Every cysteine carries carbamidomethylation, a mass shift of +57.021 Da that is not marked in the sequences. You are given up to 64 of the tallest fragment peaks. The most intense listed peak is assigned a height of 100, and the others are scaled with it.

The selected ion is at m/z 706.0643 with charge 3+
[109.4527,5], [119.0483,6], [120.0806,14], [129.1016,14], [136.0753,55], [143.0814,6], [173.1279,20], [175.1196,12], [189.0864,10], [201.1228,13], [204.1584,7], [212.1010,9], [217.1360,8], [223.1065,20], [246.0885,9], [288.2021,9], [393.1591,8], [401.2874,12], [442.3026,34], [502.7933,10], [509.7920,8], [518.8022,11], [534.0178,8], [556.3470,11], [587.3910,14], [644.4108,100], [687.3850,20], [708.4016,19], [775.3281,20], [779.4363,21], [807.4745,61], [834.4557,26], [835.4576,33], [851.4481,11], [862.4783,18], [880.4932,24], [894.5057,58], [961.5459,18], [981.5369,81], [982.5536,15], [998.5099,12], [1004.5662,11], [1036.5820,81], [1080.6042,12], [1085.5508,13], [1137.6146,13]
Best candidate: SLLVSHAATVGVSSYGSVLLR (near certain, 99%)
Modifications: none; Explained intensity: 67%; Organism: Toxoplasma gondii; Order not shown by the fragments: S1-L2, L3-A7, S17-V18
Interpreted peaks: immonium Y at 136.0753; internal AA at 143.0814; a2 at 173.1279; y1 at 175.1196; b2 at 201.1228; y2 at 288.2021; y3 at 401.2874; b11-H2O²⁺ at 509.7920; b11²⁺ at 518.8022; y5 at 587.3910; y6 at 644.4108; b7 at 708.4016; b8 at 779.4363; y7 at 807.4745; b9-H2O at 862.4783; b9 at 880.4932; y8 at 894.5057; b10-H2O at 961.5459; y9 at 981.5369; b11 at 1036.5820; y10 at 1080.6042; y11 at 1137.6146
Looks chimeric with: STSQQNEIAASYFMNPVVK/3 at m/z 705.34, with b2 at 189.0864; y4 at 442.3026; y5 at 556.3470; y6 at 687.3850; b7 at 775.3281; y7 at 834.4557

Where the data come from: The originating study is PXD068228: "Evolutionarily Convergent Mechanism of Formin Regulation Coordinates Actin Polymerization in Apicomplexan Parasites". Sample organism: Toxoplasma gondii ME49. Experimental condition: strain: ME49; extract: in-gel tryptic digest. Digestion was done with trypsin. Analysis was carried out on Orbitrap Eclipse.